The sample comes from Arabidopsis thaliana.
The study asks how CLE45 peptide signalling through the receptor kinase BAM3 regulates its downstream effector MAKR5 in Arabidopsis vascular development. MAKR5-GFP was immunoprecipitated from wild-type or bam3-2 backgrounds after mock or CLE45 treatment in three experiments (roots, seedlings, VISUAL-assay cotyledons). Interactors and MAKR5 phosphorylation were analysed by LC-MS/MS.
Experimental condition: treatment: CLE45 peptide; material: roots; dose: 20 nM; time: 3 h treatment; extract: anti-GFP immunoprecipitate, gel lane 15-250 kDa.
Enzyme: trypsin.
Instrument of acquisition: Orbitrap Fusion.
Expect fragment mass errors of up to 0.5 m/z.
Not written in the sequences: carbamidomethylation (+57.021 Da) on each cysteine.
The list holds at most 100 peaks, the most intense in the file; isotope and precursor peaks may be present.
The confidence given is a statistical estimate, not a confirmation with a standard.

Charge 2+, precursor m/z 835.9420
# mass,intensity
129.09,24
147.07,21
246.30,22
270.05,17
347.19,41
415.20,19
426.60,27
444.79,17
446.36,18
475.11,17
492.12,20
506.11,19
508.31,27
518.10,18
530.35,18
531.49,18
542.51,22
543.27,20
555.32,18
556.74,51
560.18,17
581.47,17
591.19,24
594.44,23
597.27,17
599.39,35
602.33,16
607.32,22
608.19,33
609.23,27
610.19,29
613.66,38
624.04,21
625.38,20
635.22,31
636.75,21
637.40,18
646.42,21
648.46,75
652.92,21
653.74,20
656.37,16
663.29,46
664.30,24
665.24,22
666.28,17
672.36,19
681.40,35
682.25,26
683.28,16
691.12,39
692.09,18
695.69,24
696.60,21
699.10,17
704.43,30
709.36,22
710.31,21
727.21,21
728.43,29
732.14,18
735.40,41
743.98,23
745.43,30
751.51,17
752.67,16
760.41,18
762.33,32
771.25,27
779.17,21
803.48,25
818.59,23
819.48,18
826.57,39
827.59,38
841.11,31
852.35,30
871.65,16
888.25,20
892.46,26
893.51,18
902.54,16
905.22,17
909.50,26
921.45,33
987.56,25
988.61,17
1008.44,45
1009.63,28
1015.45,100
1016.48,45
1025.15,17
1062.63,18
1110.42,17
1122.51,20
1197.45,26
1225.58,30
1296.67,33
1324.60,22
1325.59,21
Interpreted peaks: 129.09 = y1-18, 147.07 = y1, 246.30 = y2, 347.19 = y3, 446.36 = y4, 556.74 = b10^2, 648.46 = y12^2, 656.37 = y6, 762.33 = b6, 909.50 = y9, 1015.45 = b9, 1016.48 = b9 iso1, 1225.58 = b11, 1324.60 = b12, 1325.59 = b12 iso1
Top candidate: YPDDRDGPVPIVTVK (99%)
Modified residues: none; Formula: C75H119N19O24; Monoisotopic mass: 1669.8675 Da; Precursor mass error: +1.1 ppm; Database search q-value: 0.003; Observed mass: 1669.869 Da; Order not shown by the fragments: Y1-D3, D4-D6, G7-V9